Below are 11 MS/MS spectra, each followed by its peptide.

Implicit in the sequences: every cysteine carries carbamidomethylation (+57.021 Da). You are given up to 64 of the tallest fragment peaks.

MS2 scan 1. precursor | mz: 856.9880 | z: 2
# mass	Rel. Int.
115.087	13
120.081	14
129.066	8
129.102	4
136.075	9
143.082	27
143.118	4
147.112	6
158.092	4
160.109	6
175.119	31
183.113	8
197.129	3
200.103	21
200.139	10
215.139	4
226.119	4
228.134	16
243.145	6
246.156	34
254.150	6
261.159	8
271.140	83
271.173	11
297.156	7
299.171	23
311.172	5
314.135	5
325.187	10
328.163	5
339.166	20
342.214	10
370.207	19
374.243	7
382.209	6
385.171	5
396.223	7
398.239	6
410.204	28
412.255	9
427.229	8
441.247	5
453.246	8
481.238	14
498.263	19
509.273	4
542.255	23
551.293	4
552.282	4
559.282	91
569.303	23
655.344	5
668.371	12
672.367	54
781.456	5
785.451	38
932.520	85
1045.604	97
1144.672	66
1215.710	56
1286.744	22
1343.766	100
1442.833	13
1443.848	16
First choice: AAQVGAAVLFLLPSEAR
Confidence: near certain
Calculated monoisotopic mass: 1711.9621 Da | Mass error: -0.4 ppm | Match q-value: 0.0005
Interpreted peaks: 1343.77 -> y13, 1045.60 -> y9, 559.28 -> y5, 932.52 -> y8, 271.14 -> b3, 1144.67 -> y10, 1215.71 -> y11, 672.37 -> y6, 785.45 -> y7, 246.16 -> y2, 175.12 -> y1, 410.20 -> b5-NH3, 143.08 -> b2, 569.30 -> b7, 299.17 -> int AQV, 542.26 -> y5-NH3, 1286.74 -> y12, 200.10 -> int AQ, 370.21 -> b4, 498.26 -> b6, 1443.85 -> y14 13C, 228.13 -> int QV, 481.24 -> b6-NH3, 120.08 -> immonium F, 115.09 -> a2, 1442.83 -> y14, 668.37 -> b8, 342.21 -> a4, 200.14 -> int QV-CO, 427.23 -> b5, 261.16 -> int LF, 129.07 -> int GA, 374.24 -> int LFL, 243.15 -> a3, 385.17 -> int PSEA, 781.46 -> b9, 314.14 -> int PSE, 655.34 -> y6-NH3, 158.09 -> y1-NH3, 552.28 -> b7-NH3, 551.29 -> b7-H2O

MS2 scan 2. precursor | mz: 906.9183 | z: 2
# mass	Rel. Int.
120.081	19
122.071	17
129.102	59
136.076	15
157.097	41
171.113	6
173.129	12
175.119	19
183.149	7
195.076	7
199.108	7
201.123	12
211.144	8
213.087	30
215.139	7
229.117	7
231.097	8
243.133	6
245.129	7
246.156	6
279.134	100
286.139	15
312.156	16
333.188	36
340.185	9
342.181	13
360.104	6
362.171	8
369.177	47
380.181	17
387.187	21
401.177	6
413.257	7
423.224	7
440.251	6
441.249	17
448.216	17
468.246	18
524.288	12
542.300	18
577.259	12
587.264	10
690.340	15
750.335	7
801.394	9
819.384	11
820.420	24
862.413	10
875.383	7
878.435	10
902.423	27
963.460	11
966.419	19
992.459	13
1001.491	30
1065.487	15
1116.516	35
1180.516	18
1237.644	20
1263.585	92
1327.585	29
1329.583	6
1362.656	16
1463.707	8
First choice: GVETVFDVM[Oxidation]ELEDSAR
Confidence: near certain
Calculated monoisotopic mass: 1811.8247 Da | Mass error: -1.5 ppm | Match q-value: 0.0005
Interpreted peaks: 1263.59 -> y11-CH4SO, 129.10 -> a2, 369.18 -> b4-H2O, 157.10 -> b2, 333.19 -> y3, 1116.52 -> y10-CH4SO, 1001.49 -> y9-CH4SO, 1327.59 -> y11, 902.42 -> y8-CH4SO, 387.19 -> b4, 120.08 -> immonium F, 175.12 -> y1, 966.42 -> y8, 1180.52 -> y10, 468.25 -> b5-H2O, 448.22 -> y4, 1362.66 -> y12-CH4SO, 690.34 -> y6, 286.14 -> b3, 1065.49 -> y9, 577.26 -> y5, 819.38 -> y7, 1463.71 -> y13-CH4SO, 362.17 -> int VFD, 246.16 -> y2

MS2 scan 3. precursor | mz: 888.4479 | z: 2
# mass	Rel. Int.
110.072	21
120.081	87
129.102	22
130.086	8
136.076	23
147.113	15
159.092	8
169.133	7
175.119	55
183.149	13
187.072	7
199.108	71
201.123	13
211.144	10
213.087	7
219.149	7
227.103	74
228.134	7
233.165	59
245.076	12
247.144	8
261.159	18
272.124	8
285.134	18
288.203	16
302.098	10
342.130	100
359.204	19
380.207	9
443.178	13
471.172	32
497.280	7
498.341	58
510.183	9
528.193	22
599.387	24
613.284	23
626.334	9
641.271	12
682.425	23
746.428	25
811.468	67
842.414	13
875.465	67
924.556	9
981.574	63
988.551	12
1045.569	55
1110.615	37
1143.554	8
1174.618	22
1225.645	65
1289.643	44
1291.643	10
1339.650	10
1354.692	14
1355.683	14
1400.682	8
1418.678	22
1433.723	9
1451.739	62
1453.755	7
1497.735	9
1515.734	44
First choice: LFPEDEGIEM[Oxidation]TPILR
Confidence: near certain
Calculated monoisotopic mass: 1774.8811 Da | Mass error: +0.1 ppm | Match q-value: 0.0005 | From protein: SFRICE_000865 (LOC118272647, A0A2H1VNZ9)
Interpreted peaks: 342.13 -> int PED, 120.08 -> immonium F, 811.47 -> y7-CH4SO, 875.47 -> y7, 1225.65 -> y11-CH4SO, 981.57 -> y9-CH4SO, 1451.74 -> y13-CH4SO, 233.17 -> a2, 498.34 -> y4, 1045.57 -> y9, 175.12 -> y1, 1289.64 -> y11, 1515.73 -> y13, 1110.62 -> y10-CH4SO, 471.17 -> int PEDE, 746.43 -> y6, 599.39 -> y5, 682.43 -> y6-CH4SO, 1418.68 -> y12, 528.19 -> int PEDEG, 1174.62 -> y10, 261.16 -> b2, 288.20 -> y2, 1354.69 -> y12-CH4SO, 988.55 -> y8, 302.10 -> int DEG, 924.56 -> y8-CH4SO, 1497.74 -> y13-H2O, 1400.68 -> y12-H2O

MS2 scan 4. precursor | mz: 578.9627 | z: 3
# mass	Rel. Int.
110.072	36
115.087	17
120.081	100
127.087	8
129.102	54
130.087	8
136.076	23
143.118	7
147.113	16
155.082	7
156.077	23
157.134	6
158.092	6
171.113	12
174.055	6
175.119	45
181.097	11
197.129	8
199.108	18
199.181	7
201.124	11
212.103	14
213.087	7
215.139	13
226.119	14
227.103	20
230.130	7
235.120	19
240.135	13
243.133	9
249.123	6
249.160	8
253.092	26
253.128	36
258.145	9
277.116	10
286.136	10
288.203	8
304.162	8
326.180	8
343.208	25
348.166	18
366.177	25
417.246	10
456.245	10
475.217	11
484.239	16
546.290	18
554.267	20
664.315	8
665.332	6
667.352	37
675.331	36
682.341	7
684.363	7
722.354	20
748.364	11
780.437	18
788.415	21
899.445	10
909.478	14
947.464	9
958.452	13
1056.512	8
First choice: KIEM[Oxidation]FGPQIEEIER
Confidence: near certain
Calculated monoisotopic mass: 1733.8658 Da | Mass error: +0.3 ppm | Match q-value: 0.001 | From protein: Structural maintenance of chromosomes protein (LOC118268960, A0A2H1WK95)
Interpreted peaks: 120.08 -> immonium F, 175.12 -> y1, 675.33 -> y5, 788.42 -> y6, 722.35 -> b6, 546.29 -> y4, 899.45 -> y7-NH3, 417.25 -> y3, 947.46 -> b8, 304.16 -> y2, 158.09 -> y1-NH3, 665.33 -> b5

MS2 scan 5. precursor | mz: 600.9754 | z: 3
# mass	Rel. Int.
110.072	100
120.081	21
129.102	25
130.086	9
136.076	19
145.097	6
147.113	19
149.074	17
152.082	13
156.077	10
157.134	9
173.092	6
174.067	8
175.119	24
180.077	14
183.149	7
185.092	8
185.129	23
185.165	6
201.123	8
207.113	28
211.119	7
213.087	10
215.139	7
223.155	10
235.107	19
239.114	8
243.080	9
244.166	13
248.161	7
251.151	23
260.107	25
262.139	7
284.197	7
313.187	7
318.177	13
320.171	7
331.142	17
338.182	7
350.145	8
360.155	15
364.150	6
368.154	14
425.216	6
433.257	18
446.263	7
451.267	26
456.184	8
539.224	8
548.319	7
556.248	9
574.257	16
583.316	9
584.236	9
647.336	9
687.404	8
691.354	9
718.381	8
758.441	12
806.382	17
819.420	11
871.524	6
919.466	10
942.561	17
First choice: HLSIPFDTATANGDLTK
Confidence: near certain
Calculated monoisotopic mass: 1799.9054 Da | Mass error: -0.6 ppm | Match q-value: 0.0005 | From protein: Phosphatase and actin regulator 4B isoform X1 (LOC118267153, A0A9R0D1N1)
Interpreted peaks: 110.07 -> immonium H, 451.27 -> b4, 129.10 -> y1-H2O, 251.15 -> b2, 120.08 -> immonium F, 147.11 -> y1, 433.26 -> b4-H2O, 360.16 -> int PFD, 819.42 -> y8, 223.16 -> a2, 130.09 -> y1-NH3, 647.34 -> y6, 248.16 -> y2, 320.17 -> b3-H2O, 548.32 -> b5, 338.18 -> b3, 364.15 -> int FDT

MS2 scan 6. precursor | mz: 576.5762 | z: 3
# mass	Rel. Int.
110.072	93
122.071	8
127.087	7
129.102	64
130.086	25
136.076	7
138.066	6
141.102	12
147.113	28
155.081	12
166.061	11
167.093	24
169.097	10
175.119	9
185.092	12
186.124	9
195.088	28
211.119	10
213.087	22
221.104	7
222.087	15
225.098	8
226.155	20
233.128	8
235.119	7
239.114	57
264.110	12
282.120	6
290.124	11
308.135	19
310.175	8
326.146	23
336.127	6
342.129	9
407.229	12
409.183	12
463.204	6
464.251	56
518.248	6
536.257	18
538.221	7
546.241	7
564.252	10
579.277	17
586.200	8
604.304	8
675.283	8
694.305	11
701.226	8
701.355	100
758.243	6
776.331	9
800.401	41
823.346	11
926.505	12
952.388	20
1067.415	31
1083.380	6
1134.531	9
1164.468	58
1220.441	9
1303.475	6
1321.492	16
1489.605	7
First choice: THSTHPDEEDDGPYK
Confidence: near certain
Calculated monoisotopic mass: 1726.7071 Da | Mass error: -0.2 ppm | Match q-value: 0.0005
Interpreted peaks: 110.07 -> immonium H, 129.10 -> y1-H2O, 1164.47 -> y10, 239.11 -> b2, 464.25 -> y4, 1067.42 -> y9, 147.11 -> y1, 130.09 -> y1-NH3, 326.15 -> b3, 213.09 -> int PD, 952.39 -> y8, 308.14 -> b3-H2O, 536.26 -> a5, 579.28 -> y5, 1321.49 -> b12, 155.08 -> int GP, 409.18 -> b4-H2O, 185.09 -> int PD-CO, 407.23 -> y3, 823.35 -> y7, 694.31 -> y6, 211.12 -> a2, 564.25 -> b5, 776.33 -> b7, 342.13 -> int PDE, 310.18 -> y2, 586.20 -> int PDEED, 701.23 -> int PDEEDD, 225.10 -> int HS, 235.12 -> int HP, 127.09 -> int GP-CO, 546.24 -> b5-H2O, 221.10 -> b2-H2O, 136.08 -> immonium Y, 1489.61 -> y13, 1303.48 -> b12-H2O, 463.20 -> int HSTH

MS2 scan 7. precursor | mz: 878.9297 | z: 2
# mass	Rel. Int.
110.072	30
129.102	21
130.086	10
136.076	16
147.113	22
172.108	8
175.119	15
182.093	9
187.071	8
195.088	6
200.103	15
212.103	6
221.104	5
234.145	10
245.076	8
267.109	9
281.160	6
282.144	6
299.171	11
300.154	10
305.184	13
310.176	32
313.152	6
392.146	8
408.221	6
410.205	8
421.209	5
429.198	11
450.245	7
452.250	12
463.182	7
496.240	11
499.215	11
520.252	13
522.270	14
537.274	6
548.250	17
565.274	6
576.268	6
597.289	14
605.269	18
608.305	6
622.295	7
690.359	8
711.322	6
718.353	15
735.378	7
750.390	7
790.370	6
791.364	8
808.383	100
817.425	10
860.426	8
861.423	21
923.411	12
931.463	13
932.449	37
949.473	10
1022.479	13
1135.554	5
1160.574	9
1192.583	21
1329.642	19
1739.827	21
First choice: QAVEHGIVDPNTGEYK
Confidence: near certain
Calculated monoisotopic mass: 1755.8428 Da | Mass error: +1.2 ppm | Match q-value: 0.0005
Interpreted peaks: 808.38 -> y7, 932.45 -> b9-NH3, 310.18 -> y2, 110.07 -> immonium H, 147.11 -> y1, 1192.58 -> y11, 129.10 -> y1-H2O, 1329.64 -> y12, 605.27 -> b6-NH3, 548.25 -> b5-NH3, 136.08 -> immonium Y, 718.35 -> b7-NH3, 200.10 -> b2, 597.29 -> y5, 1022.48 -> y9, 931.46 -> b9-H2O, 923.41 -> y8, 499.22 -> int PNTGE, 496.24 -> y4, 299.17 -> b3, 130.09 -> y1-NH3, 817.43 -> b8-NH3, 300.15 -> int AVE, 949.47 -> b9, 182.09 -> b2-H2O, 1160.57 -> b11, 267.11 -> int EH, 410.21 -> b4-H2O, 187.07 -> int GE, 791.36 -> y7-NH3, 172.11 -> a2, 622.30 -> b6, 735.38 -> b7, 313.15 -> int PNT, 282.14 -> b3-NH3, 537.27 -> a5, 212.10 -> int PN, 195.09 -> int HG, 281.16 -> b3-H2O, 565.27 -> b5, 790.37 -> y7-H2O, 1135.55 -> y10, 421.21 -> y3-H2O

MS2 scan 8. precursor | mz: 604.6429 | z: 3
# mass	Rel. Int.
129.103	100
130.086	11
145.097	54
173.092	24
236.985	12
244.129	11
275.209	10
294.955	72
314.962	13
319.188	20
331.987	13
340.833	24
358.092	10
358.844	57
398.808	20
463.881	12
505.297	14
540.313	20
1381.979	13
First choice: TAAKPAPPTGGGDADTEKK
Confidence: very likely
Calculated monoisotopic mass: 1810.9061 Da | Mass error: +0.4 ppm | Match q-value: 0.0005 | From protein: RNA-binding protein RO60 (LOC118262329, A0A9R0CU51)
Interpreted peaks: 129.10 -> y1-H2O, 145.10 -> a2, 173.09 -> b2, 319.19 -> b7++, 540.31 -> b6, 505.30 -> y4, 244.13 -> b3, 130.09 -> y1-NH3, 275.21 -> y2

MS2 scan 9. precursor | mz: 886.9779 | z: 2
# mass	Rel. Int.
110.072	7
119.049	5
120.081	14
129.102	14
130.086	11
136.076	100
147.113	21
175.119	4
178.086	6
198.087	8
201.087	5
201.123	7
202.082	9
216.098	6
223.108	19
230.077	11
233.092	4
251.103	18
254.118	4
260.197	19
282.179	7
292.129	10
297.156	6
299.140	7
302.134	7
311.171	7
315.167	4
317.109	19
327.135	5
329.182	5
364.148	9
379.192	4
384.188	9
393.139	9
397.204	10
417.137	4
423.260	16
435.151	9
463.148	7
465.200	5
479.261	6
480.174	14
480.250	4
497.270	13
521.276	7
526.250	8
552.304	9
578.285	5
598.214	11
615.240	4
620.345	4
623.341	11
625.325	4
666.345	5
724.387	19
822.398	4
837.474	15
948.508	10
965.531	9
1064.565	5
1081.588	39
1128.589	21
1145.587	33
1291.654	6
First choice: LSVNTIPGIEEVNM[Oxidation]IK
Confidence: very likely
Calculated monoisotopic mass: 1771.9390 Da | Mass error: +1.3 ppm | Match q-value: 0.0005
Interpreted peaks: 1081.59 -> y10-CH4SO, 1145.59 -> y10, 147.11 -> y1, 260.20 -> y2, 129.10 -> y1-H2O, 497.27 -> b5-H2O, 130.09 -> y1-NH3, 397.20 -> b4-NH3, 282.18 -> b3-H2O, 201.12 -> b2, 521.28 -> y4, 620.35 -> y5

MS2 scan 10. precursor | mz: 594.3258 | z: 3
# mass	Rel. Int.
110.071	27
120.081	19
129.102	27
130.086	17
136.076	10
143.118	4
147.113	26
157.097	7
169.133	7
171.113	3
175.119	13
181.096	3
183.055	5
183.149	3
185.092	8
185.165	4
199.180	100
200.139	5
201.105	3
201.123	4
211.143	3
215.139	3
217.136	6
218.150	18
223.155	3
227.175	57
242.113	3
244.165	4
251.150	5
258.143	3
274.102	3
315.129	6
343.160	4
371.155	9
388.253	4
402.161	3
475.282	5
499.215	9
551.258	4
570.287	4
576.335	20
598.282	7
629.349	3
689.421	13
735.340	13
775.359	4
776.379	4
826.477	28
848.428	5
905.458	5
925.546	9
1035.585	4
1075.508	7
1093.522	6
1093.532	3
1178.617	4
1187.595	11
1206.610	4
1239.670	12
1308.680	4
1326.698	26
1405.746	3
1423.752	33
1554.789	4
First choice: IIMPSGEQVHITSGLAK
Confidence: near certain
Calculated monoisotopic mass: 1779.9553 Da | Mass error: +0.1 ppm | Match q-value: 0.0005
Interpreted peaks: 199.18 -> a2, 227.18 -> b2, 1423.75 -> y14, 826.48 -> y8, 129.10 -> y1-H2O, 110.07 -> immonium H, 147.11 -> y1, 1326.70 -> y13, 576.34 -> y6, 218.15 -> y2, 130.09 -> y1-NH3, 689.42 -> y7, 1239.67 -> y12, 371.16 -> int PSGE, 499.22 -> int PSGEQ, 925.55 -> y9, 185.09 -> int PS, 157.10 -> int PS-CO, 598.28 -> int PSGEQV, 315.13 -> int GEQ, 251.15 -> int HI, 475.28 -> y5, 200.14 -> y2-H2O, 201.12 -> y2-NH3, 388.25 -> y4, 1554.79 -> y15, 143.12 -> int GL-CO, 1308.68 -> y13-H2O, 1035.59 -> y10-H2O, 402.16 -> int SGEQ, 1405.75 -> y14-H2O, 171.11 -> int GL, 274.10 -> int SGE, 242.11 -> int PSG, 223.16 -> int HI-CO, 215.14 -> int IT, 258.14 -> int SGL

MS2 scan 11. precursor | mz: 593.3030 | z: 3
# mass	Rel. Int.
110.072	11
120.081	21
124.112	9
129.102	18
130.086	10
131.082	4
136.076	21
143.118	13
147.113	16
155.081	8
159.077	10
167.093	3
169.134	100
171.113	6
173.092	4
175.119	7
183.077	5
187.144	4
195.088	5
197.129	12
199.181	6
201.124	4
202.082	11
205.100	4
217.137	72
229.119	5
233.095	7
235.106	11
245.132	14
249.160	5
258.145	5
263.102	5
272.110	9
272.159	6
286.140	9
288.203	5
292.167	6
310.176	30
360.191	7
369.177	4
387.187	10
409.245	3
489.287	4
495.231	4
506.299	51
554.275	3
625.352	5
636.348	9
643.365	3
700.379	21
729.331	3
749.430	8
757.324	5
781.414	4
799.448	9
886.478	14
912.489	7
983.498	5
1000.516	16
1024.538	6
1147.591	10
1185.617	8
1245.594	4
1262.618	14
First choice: IMTGIDFNSVGHPVYK
Confidence: near certain
Calculated monoisotopic mass: 1776.8869 Da | Mass error: +0.2 ppm | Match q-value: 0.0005
Interpreted peaks: 169.13 -> int PV-CO, 217.14 -> a2, 506.30 -> y4, 310.18 -> y2, 700.38 -> y6, 136.08 -> immonium Y, 120.08 -> immonium F, 129.10 -> y1-H2O, 147.11 -> y1, 1000.52 -> y9, 245.13 -> b2, 1262.62 -> y11, 886.48 -> y8, 143.12 -> int GI-CO, 197.13 -> int PV, 110.07 -> immonium H, 202.08 -> int NS, 235.11 -> int DF-CO, 387.19 -> int TGID, 130.09 -> y1-NH3, 1147.59 -> y10, 159.08 -> int TG, 286.14 -> int GID, 799.45 -> y7, 360.19 -> int PVY, 233.10 -> int MT, 292.17 -> y2-H2O, 171.11 -> int GI, 272.16 -> int TGI, 263.10 -> int DF, 195.09 -> int GH, 229.12 -> int ID, 983.50 -> y9-NH3, 205.10 -> int MT-CO, 1245.59 -> y11-NH3, 131.08 -> int TG-CO, 201.12 -> int ID-CO, 167.09 -> int GH-CO, 409.25 -> y3

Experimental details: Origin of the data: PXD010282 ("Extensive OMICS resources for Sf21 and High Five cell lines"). The study's record names Spodoptera frugiperda and Trichoplusia ni. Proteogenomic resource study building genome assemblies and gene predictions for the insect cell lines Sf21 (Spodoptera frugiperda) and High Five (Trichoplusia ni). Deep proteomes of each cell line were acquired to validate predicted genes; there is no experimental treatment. Proteolytic enzyme: trypsin. Charge deconvolution was applied to those fragments whose charge was readable.